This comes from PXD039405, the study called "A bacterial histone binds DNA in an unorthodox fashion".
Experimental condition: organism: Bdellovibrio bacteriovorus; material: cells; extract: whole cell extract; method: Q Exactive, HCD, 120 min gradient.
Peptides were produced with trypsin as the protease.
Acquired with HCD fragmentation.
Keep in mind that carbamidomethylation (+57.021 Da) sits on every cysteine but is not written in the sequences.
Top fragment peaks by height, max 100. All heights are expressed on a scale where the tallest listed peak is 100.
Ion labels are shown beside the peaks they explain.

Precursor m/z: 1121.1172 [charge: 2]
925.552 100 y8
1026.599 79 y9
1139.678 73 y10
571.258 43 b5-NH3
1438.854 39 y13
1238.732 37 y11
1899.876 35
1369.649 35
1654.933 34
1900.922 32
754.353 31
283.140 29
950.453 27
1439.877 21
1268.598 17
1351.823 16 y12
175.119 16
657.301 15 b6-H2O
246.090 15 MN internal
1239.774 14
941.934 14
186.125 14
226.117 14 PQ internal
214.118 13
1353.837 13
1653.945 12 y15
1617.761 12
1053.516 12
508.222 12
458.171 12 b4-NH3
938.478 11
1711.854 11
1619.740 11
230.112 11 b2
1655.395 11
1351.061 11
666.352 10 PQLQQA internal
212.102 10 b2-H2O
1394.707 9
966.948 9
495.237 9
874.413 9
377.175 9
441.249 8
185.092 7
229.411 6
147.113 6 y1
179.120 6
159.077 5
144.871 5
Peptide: QTMNLSQSLVITPQLQQAIK
Match confidence: 90%
Molecular formula: C97H169N27O31S; Share of listed intensity explained: 49%; Bond coverage: 9 of 19; Order taken from the database: Q1-T2, M3-L5, S6-Q7, P13-I19
Probably co-isolated: NVEPGQTFTNTDAIFVMSDR/2 at m/z 1121.53, with 175.12 y1 | 214.12 b2 | 377.18 y3 | 754.35 y6 | 938.48 y8 | 1899.88 y17